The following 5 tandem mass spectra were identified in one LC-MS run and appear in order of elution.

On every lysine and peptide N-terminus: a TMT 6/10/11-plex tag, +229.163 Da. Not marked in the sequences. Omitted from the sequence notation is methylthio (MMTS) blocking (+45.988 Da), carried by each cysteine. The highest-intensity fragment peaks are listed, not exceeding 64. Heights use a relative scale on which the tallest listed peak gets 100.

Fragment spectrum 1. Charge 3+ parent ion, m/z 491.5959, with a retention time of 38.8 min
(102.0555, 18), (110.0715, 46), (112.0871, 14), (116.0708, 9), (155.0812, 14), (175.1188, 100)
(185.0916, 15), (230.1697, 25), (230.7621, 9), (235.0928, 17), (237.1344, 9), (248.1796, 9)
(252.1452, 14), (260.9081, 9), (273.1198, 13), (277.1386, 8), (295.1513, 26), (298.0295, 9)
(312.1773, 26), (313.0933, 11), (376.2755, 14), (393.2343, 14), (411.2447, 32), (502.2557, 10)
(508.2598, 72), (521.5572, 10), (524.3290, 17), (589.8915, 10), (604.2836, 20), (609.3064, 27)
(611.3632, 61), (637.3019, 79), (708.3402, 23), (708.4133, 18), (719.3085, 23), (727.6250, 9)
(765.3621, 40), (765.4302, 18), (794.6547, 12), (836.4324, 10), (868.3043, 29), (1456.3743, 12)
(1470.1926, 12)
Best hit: YDEAGPSIVHR
Match confidence: 99%
Modified residues: only the fixed ones | Share of listed intensity explained: 71%
Peak annotations: [(175.12, "y1 +R"), (312.18, "y2 +H"), (411.24, "y3 +V"), (524.33, "y4 +I"), (611.36, "y5 +S"), (708.41, "y6 +P"), (765.43, "y7 +G"), (393.23, "b1 +Y"), (508.26, "b2 +D"), (637.30, "b3 +E"), (708.34, "b4 +A"), (765.36, "b5 +G"), (295.15, "y2-NH3"), (609.31, "a3"), (155.08, "int(GP)"), (185.09, "int(PS)"), (237.13, "int(VH)"), (102.06, "Imm-E"), (110.07, "Imm-H"), (112.09, "Imm-R-NH3"), (230.17, "cleaved tag")]

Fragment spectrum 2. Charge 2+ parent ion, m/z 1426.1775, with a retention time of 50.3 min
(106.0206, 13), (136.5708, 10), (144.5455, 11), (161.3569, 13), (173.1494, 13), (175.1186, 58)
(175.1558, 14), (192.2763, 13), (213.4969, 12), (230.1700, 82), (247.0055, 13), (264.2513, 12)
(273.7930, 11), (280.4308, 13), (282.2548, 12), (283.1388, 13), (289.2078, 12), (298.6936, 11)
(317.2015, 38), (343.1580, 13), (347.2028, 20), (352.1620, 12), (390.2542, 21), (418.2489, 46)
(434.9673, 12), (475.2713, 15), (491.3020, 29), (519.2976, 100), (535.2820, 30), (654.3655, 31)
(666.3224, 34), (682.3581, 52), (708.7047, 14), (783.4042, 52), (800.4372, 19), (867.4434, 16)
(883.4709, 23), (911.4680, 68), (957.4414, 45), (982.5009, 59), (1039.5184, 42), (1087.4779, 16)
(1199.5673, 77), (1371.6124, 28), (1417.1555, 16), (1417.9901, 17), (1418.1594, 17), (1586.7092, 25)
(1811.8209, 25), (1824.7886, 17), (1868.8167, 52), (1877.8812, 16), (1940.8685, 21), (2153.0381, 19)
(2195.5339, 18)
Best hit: STTYTQAGPQSQGDLEYQMSTTAR as its M+1 isotope
Match confidence: 99%
Modified residues: only the fixed ones | Share of listed intensity explained: 69% | Taxon: Oryctolagus cuniculus
Peak annotations: [(175.12, "y1 +R"), (347.20, "y3 +TA"), (535.28, "y5 +ST"), (666.32, "y6 +M"), (957.44, "y8 +YQ"), (1199.57, "y10 +LE"), (1371.61, "y12 +GD"), (1586.71, "y14 +SQ"), (1811.82, "y16 +PQ"), (317.20, "b1 +S"), (418.25, "b2 +T"), (519.30, "b3 +T"), (682.36, "b4 +Y"), (783.40, "b5 +T"), (911.47, "b6 +Q"), (982.50, "b7 +A"), (1039.52, "b8 +G"), (289.21, "a1"), (390.25, "a2"), (491.30, "a3"), (654.37, "a4"), (883.47, "a6"), (1417.16, "parent-NH3^2"), (283.14, "int(GPQ)"), (230.17, "cleaved tag")]

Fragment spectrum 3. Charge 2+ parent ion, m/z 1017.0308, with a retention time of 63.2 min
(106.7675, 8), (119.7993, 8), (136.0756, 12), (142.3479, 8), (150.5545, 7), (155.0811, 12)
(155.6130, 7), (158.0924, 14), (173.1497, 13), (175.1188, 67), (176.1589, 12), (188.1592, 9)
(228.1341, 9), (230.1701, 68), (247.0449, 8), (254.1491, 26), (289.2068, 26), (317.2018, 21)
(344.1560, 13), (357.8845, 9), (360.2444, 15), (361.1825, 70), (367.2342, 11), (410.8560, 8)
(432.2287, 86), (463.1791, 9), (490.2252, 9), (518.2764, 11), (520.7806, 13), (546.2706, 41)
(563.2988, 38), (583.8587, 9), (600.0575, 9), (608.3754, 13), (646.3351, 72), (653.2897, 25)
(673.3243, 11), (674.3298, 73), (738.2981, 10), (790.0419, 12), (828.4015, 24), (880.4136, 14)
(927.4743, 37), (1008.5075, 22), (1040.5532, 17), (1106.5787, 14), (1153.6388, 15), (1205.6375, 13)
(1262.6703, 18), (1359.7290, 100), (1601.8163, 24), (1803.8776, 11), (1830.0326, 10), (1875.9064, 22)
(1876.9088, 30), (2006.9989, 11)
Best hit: SDNQPGVLIQVYEGER
Match confidence: 99%
Modified residues: only the fixed ones | Share of listed intensity explained: 75%
Peak annotations: [(175.12, "y1 +R"), (361.18, "y3 +GE"), (490.23, "y4 +E"), (653.29, "y5 +Y"), (880.41, "y7 +QV"), (1106.58, "y9 +LI"), (1262.67, "y11 +GV"), (1359.73, "y12 +P"), (1601.82, "y14 +NQ"), (317.20, "b1 +S"), (432.23, "b2 +D"), (546.27, "b3 +N"), (674.33, "b4 +Q"), (828.40, "b6 +PG"), (927.47, "b7 +V"), (1040.55, "b8 +L"), (1153.64, "b9 +I"), (158.09, "y1-NH3"), (344.16, "y3-NH3"), (289.21, "a1"), (518.28, "a3"), (646.34, "a4"), (1008.51, "parent-NH3^2"), (155.08, "int(PG)"), (228.13, "int(QV)"), (254.15, "int(PGV)"), (367.23, "int(PGVL)"), (608.38, "int(PGVLIQ)"), (136.08, "Imm-Y"), (230.17, "cleaved tag")]

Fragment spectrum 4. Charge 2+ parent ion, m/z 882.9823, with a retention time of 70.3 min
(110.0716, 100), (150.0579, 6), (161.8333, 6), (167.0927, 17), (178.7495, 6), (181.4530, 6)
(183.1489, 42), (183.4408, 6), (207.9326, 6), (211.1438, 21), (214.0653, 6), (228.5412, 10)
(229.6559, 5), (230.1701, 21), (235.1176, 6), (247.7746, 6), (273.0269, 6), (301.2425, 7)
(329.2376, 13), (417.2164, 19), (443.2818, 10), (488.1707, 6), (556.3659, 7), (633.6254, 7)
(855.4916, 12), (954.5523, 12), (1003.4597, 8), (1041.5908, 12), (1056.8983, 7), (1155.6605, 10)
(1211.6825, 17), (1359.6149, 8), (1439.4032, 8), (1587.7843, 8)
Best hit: VNINGGAVSLGHPIGM
Match confidence: 99%
Modified residues: only the fixed ones | Share of listed intensity explained: 68% | Taxon: Oryctolagus cuniculus
Peak annotations: [(150.06, "y1 +M"), (417.22, "y4 +PIG"), (329.24, "b1 +V"), (443.28, "b2 +N"), (556.37, "b3 +I"), (855.49, "b7"), (954.55, "b8 +V"), (1041.59, "b9 +S"), (1211.68, "b11 +LG"), (301.24, "a1"), (183.15, "int(PI-CO)"), (211.14, "int(PI)"), (235.12, "int(HP)"), (110.07, "Imm-H"), (230.17, "cleaved tag")]

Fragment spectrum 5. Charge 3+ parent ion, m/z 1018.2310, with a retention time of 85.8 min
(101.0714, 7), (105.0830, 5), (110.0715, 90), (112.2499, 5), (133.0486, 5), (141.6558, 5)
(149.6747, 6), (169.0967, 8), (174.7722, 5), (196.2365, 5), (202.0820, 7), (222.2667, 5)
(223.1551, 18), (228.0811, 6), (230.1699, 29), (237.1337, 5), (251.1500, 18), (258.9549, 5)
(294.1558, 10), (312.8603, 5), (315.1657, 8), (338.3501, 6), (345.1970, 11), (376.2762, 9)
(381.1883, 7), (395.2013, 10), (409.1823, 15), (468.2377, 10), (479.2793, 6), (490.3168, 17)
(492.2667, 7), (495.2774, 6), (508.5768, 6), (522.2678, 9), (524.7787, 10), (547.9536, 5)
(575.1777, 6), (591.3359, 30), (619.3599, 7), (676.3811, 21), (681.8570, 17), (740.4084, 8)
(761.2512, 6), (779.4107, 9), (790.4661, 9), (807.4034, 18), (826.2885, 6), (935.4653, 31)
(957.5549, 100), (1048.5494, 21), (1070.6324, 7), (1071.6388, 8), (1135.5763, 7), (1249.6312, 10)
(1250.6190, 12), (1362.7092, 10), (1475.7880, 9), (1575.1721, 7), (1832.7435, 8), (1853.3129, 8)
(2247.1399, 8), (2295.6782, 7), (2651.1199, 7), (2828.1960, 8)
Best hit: DFVSEQLSNLLVN[+0.9840]GVHLPALGENK
Match confidence: 85%
Modified residues: deamidation on N13 | Share of listed intensity explained: 69% | Taxon: Oryctolagus cuniculus
Peak annotations: [(376.28, "y1 +K"), (490.32, "y2 +N"), (619.36, "y3 +E"), (676.38, "y4 +G"), (957.55, "y7 +PAL"), (479.28, "y7^2"), (1070.63, "y8 +L"), (345.20, "b1 +D"), (492.27, "b2 +F"), (591.34, "b3 +V"), (807.40, "b5 +SE"), (935.47, "b6 +Q"), (1048.55, "b7 +L"), (1135.58, "b8 +S"), (1249.63, "b9 +N"), (1362.71, "b10 +L"), (1475.79, "b11 +L"), (779.41, "a5"), (169.10, "int(PA)"), (202.08, "int(SN)"), (223.16, "int(HL-CO)"), (237.13, "int(VH)"), (251.15, "int(HL)"), (294.16, "int(GVH)"), (315.17, "int(LSN)"), (409.18, "int(N[+0.9840]GVH)"), (101.07, "Imm-Q"), (110.07, "Imm-H"), (230.17, "cleaved tag"), (1071.64, "y8 isotope")]

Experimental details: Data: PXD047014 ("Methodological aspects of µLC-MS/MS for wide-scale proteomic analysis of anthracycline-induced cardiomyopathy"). Species sampled: Oryctolagus cuniculus. The study tests whether microflow LC-MS/MS can replace nanoflow LC-MS/MS for deep TMT-based proteomics, applied to rabbit left ventricular myocardium from severe daunorubicin-induced cardiomyopathy. Three daunorubicin-treated and three saline control rabbits were TMT-labelled, pooled, and analysed after 1D or 2D (high-pH fractionation) separation. The sample: strain: New Zealand White; material: left ventricular myocardium; tmt channels: daunorubicin-treated and saline control, 3 animals each. Enzyme: trypsin. Mass spectrometer: Q Exactive. Fragmentation method: HCD.